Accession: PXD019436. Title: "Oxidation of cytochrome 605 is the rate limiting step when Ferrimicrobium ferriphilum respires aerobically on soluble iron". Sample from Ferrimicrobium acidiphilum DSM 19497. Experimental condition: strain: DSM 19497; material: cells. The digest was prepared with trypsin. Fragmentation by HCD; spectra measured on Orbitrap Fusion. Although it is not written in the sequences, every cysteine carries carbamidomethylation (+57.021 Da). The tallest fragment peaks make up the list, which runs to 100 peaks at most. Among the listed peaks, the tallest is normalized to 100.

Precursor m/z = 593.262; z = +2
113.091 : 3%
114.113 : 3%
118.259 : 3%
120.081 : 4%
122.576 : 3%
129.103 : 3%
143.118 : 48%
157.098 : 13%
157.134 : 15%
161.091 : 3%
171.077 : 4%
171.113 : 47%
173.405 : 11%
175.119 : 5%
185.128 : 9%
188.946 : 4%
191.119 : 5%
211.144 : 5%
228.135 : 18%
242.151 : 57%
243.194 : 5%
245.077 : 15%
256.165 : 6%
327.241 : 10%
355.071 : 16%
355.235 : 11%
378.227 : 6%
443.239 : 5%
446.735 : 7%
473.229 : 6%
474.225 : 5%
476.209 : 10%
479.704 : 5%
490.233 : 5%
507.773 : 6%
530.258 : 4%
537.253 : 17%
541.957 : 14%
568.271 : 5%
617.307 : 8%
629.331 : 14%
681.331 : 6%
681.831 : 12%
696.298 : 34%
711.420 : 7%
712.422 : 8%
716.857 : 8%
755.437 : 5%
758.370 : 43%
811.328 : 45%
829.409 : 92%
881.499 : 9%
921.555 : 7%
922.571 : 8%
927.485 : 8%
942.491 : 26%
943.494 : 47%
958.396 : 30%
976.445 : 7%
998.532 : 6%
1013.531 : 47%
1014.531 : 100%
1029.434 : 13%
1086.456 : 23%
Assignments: 120.081 = immonium F | 129.103 = a2 | 157.098 = b2 | 175.119 = y1 | 228.135 = b3 | 476.209 = y4 | 479.704 = y8²⁺ | 490.233 = b5 | 696.298 = y6 | 811.328 = y7 | 958.396 = y8 | 1029.434 = y9 | 1086.456 = y10
Assignment: VGAFDGYDADR (high)
Mods: none; Formula: C51H72N14O19; Monoisotopic mass: 1184.5098 Da; Matched intensity: 20%; Cleavages seen: 7 of 10